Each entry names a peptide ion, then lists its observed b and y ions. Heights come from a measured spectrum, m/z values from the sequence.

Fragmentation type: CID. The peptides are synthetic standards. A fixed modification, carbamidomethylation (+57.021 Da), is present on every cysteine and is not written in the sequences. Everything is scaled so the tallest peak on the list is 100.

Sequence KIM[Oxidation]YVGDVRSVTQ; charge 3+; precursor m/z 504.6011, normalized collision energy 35
peak(147.076, 3) = y(1)+; peak(248.124, 9) = y(2)+; peak(326.180, 2) = b(5)++; peak(345.201, 1) = y(6)++;
peak(431.225, 2) = y(8)++; peak(434.225, 2) = y(4)+; peak(461.739, 2) = b(8)++; peak(539.789, 9) = b(9)++;
peak(552.285, 2) = b(4)+; peak(583.305, 2) = b(10)++; peak(590.326, 4) = y(5)+; peak(632.840, 31) = b(11)++;
peak(651.353, 3) = b(5)+; peak(683.363, 100) = b(12)++; peak(689.394, 1) = y(6)+; peak(692.350, 1) = y(12)++;
peak(823.402, 6) = b(7)+; peak(861.442, 4) = y(8)+

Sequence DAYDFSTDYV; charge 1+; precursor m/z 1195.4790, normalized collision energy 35
peak(465.162, 2) = b(4)+; peak(497.224, 1) = y(4)+; peak(584.256, 4) = y(5)+; peak(612.230, 9) = b(5)+;
peak(699.262, 7) = b(6)+; peak(731.325, 4) = y(6)+; peak(800.310, 8) = b(7)+; peak(846.352, 3) = y(7)+;
peak(915.337, 29) = b(8)+; peak(1009.415, 5) = y(8)+; peak(1078.400, 100) = b(9)+; peak(1080.452, 2) = y(9)+

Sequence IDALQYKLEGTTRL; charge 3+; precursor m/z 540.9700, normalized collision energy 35
peak(229.118, 21) = b(2)+; peak(245.653, 1) = y(4)++; peak(288.203, 1) = y(2)+; peak(300.155, 21) = b(3)+;
peak(338.685, 2) = y(6)++; peak(389.251, 6) = y(3)+; peak(395.227, 14) = y(7)++; peak(413.239, 11) = b(4)+;
peak(416.732, 5) = b(7)++; peak(459.274, 15) = y(8)++; peak(473.274, 14) = b(8)++; peak(490.298, 15) = y(4)+;
peak(547.320, 37) = y(5)+; peak(566.306, 4) = b(10)++; peak(604.835, 52) = y(10)++; peak(616.830, 4) = b(11)++;
peak(661.377, 53) = y(11)++; peak(667.354, 5) = b(12)++; peak(676.362, 21) = y(6)+; peak(696.896, 100) = y(12)++;
peak(704.361, 13) = b(6)+; peak(745.404, 26) = b(13)++; peak(754.409, 85) = y(13)++; peak(789.446, 14) = y(7)+;
peak(832.456, 7) = b(7)+; peak(945.540, 4) = b(8)+

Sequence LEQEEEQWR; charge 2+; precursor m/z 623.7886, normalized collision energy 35
peak(175.119, 1) = y(1)+; peak(243.134, 19) = b(2)+; peak(361.198, 49) = y(2)+; peak(371.193, 15) = b(3)+;
peak(374.175, 1) = y(5)++; peak(438.696, 1) = y(6)++; peak(489.257, 32) = y(3)+; peak(500.235, 16) = b(4)+;
peak(502.725, 100) = y(7)++; peak(567.247, 6) = y(8)++; peak(618.299, 28) = y(4)+; peak(629.278, 1) = b(5)+;
peak(747.342, 44) = y(5)+; peak(758.320, 14) = b(6)+; peak(876.385, 48) = y(6)+; peak(886.379, 22) = b(7)+;
peak(1004.443, 58) = y(7)+; peak(1072.458, 17) = b(8)+; peak(1133.486, 3) = y(8)+

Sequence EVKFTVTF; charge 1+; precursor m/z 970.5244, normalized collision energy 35
peak(357.213, 4) = b(3)+; peak(504.282, 27) = b(4)+; peak(605.329, 20) = b(5)+; peak(614.318, 11) = y(5)+;
peak(704.398, 100) = b(6)+; peak(742.413, 40) = y(6)+; peak(805.445, 53) = b(7)+; peak(841.482, 11) = y(7)+

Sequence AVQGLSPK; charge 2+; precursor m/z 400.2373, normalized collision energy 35
peak(147.113, 5) = y(1)+; peak(171.113, 35) = b(2)+; peak(244.166, 29) = y(2)+; peak(299.171, 34) = b(3)+;
peak(315.184, 91) = y(6)++; peak(331.198, 37) = y(3)+; peak(356.193, 8) = b(4)+; peak(364.719, 52) = y(7)++;
peak(444.282, 8) = y(4)+; peak(469.277, 23) = b(5)+; peak(501.303, 83) = y(5)+; peak(556.309, 23) = b(6)+;
peak(629.362, 100) = y(6)+; peak(653.362, 3) = b(7)+

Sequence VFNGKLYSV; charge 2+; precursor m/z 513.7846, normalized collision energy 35
peak(205.118, 13) = y(2)+; peak(247.144, 32) = b(2)+; peak(361.187, 7) = b(3)+; peak(368.182, 5) = y(3)+;
peak(390.716, 2) = y(7)++; peak(411.729, 1) = b(7)++; peak(418.208, 2) = b(4)+; peak(455.245, 11) = b(8)++;
peak(464.250, 8) = y(8)++; peak(481.266, 4) = y(4)+; peak(546.303, 3) = b(5)+; peak(609.361, 3) = y(5)+;
peak(659.388, 6) = b(6)+; peak(666.382, 21) = y(6)+; peak(780.425, 100) = y(7)+; peak(822.451, 23) = b(7)+;
peak(909.483, 12) = b(8)+; peak(927.493, 7) = y(8)+

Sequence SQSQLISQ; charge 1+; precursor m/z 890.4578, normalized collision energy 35
peak(303.130, 2) = b(3)+; peak(431.188, 5) = b(4)+; peak(460.277, 5) = y(4)+; peak(544.273, 29) = b(5)+;
peak(588.335, 2) = y(5)+; peak(657.357, 100) = b(6)+; peak(675.367, 13) = y(6)+; peak(744.389, 38) = b(7)+

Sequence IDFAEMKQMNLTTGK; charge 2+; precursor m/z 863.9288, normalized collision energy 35
peak(305.182, 6) = y(3)+; peak(376.187, 4) = b(3)+; peak(382.702, 1) = y(7)++; peak(406.230, 12) = y(4)+;
peak(418.205, 2) = b(7)++; peak(446.731, 5) = y(8)++; peak(447.224, 5) = b(4)+; peak(482.234, 2) = b(8)++;
peak(510.779, 3) = y(9)++; peak(519.314, 9) = y(5)+; peak(547.754, 3) = b(9)++; peak(576.266, 17) = b(5)+;
peak(604.776, 9) = b(10)++; peak(633.357, 18) = y(6)+; peak(640.820, 3) = y(11)++; peak(661.318, 7) = b(11)++;
peak(676.339, 12) = y(12)++; peak(707.307, 28) = b(6)+; peak(711.841, 3) = b(12)++; peak(749.873, 100) = y(13)++;
peak(762.365, 5) = b(13)++; peak(764.397, 34) = y(7)+; peak(790.876, 20) = b(14)++; peak(807.387, 17) = y(14)++;
peak(835.402, 31) = b(7)+; peak(892.456, 32) = y(8)+; peak(963.460, 13) = b(8)+; peak(1020.551, 33) = y(9)+;
peak(1094.501, 8) = b(9)+; peak(1151.591, 29) = y(10)+; peak(1208.544, 3) = b(10)+; peak(1280.634, 10) = y(11)+;
peak(1321.628, 12) = b(11)+; peak(1351.671, 7) = y(12)+; peak(1422.676, 5) = b(12)+; peak(1523.723, 5) = b(13)+;
peak(1580.745, 3) = b(14)+

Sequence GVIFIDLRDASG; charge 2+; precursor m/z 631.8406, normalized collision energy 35
peak(270.181, 5) = b(3)+; peak(349.135, 2) = y(4)+; peak(417.250, 6) = b(4)+; peak(497.254, 2) = y(9)++;
peak(505.237, 8) = y(5)+; peak(515.290, 6) = b(9)++; peak(530.334, 12) = b(5)+; peak(550.809, 23) = b(10)++;
peak(553.796, 13) = y(10)++; peak(594.325, 100) = b(11)++; peak(603.330, 4) = y(11)++; peak(618.321, 4) = y(6)+;
peak(645.361, 2) = b(6)+; peak(733.348, 20) = y(7)+; peak(758.445, 8) = b(7)+; peak(846.432, 13) = y(8)+;
peak(914.546, 9) = b(8)+; peak(993.500, 13) = y(9)+; peak(1029.573, 4) = b(9)+; peak(1100.610, 24) = b(10)+;
peak(1106.584, 1) = y(10)+

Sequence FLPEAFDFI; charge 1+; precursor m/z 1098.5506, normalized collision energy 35
peak(487.255, 1) = b(4)+; peak(541.266, 2) = y(4)+; peak(558.292, 6) = b(5)+; peak(612.303, 3) = y(5)+;
peak(705.361, 17) = b(6)+; peak(741.345, 4) = y(6)+; peak(820.388, 23) = b(7)+; peak(838.398, 100) = y(7)+;
peak(967.456, 48) = b(8)+

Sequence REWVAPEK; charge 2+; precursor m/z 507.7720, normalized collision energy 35
peak(147.113, 3) = y(1)+; peak(272.160, 1) = y(5)++; peak(276.155, 3) = y(2)+; peak(286.151, 3) = b(2)+;
peak(321.672, 1) = b(5)++; peak(373.208, 46) = y(3)+; peak(444.245, 15) = y(4)+; peak(472.230, 6) = b(3)+;
peak(543.314, 7) = y(5)+; peak(571.299, 21) = b(4)+; peak(642.336, 100) = b(5)+; peak(729.393, 3) = y(6)+;
peak(739.389, 3) = b(6)+; peak(858.436, 2) = y(7)+; peak(868.431, 38) = b(7)+